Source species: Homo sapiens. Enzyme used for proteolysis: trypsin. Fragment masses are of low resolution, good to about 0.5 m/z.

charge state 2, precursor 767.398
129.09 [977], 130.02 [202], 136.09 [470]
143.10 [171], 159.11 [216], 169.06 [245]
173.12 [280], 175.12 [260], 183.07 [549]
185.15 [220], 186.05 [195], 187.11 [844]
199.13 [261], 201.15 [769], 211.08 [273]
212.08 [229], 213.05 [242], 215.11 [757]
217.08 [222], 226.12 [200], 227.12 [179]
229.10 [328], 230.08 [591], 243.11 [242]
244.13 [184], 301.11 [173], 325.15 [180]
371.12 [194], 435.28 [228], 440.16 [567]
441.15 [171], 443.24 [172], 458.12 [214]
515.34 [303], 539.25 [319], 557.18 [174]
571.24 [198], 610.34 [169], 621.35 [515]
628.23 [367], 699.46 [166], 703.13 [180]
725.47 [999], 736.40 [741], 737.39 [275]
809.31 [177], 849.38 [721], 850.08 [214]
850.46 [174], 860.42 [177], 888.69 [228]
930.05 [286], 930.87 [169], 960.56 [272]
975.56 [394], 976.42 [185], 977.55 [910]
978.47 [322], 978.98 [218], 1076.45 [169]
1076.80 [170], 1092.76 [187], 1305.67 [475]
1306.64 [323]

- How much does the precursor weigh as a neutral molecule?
  1532.781 Da, found by subtracting 1.00728 from the m/z and multiplying the difference by 2.

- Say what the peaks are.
  y3+ +RIF 435.28, y5+ +SV 621.35, y6+ +D 736.40, y7+ +L 849.38, y8+ +Q 977.55, y12+ 1305.67, y13++ +V 703.13, b2+ +EV 229.10, b5+ +GGD 458.12, b6+ +V 557.18, b2-H2O+ 211.08, b4-H2O+ 325.15, b5-H2O+ 440.16, a2+ 201.15, b6-H2O+ or y9++ 539.25, b5-H2O+ isotope 441.15, y6+ isotope 737.39, y8+ isotope 978.47, y12+ isotope 1306.64

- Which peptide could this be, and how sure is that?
  EVGGDVQLDSVRIF
Estimated confidence: very strong, 99%
Other contenders: n/a

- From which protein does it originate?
  Galectin-7 (LGALS7, P47929), residues 123 to 136.

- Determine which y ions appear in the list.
  y3, y5, y6, y7, y8, y12 and y13.